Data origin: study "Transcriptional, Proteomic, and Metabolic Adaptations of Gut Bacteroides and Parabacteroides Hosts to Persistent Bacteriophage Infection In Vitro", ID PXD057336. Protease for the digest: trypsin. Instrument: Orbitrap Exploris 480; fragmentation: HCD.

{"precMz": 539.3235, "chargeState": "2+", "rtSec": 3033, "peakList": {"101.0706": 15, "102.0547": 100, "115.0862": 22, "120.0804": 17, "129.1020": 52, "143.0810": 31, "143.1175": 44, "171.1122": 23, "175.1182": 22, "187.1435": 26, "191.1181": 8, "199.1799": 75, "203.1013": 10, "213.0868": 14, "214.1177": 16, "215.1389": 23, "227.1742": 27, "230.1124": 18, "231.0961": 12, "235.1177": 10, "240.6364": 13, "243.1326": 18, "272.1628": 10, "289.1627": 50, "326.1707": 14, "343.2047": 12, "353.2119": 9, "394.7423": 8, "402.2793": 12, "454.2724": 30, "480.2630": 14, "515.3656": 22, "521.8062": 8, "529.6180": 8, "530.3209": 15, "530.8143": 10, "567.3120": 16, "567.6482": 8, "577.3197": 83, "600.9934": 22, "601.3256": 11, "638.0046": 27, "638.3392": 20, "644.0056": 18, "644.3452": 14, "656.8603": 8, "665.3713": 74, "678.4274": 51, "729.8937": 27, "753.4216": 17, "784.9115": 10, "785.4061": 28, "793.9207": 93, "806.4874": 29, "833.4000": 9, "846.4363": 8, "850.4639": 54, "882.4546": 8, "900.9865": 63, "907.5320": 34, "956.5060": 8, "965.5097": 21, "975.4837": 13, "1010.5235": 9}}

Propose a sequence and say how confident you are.
GLTQYLVKR
Posterior probability: 0.99

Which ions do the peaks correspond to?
{"101.0706": "Q immonium", "143.1175": "a2", "171.1122": "b2", "175.1182": "y1", "272.1628": "b3", "402.2793": "y3", "454.2724": "y7 2+", "515.3656": "y4", "530.3209": "precursor-H2O 2+", "530.8143": "precursor-NH3 2+", "678.4274": "y5", "806.4874": "y6", "907.5320": "y7"}

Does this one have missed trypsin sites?
Yes; the enzyme missed 1, after K8.

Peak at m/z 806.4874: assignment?
m/z 806.4874 represents y6, namely the last 6 residues (QYLVKR), charge 1+.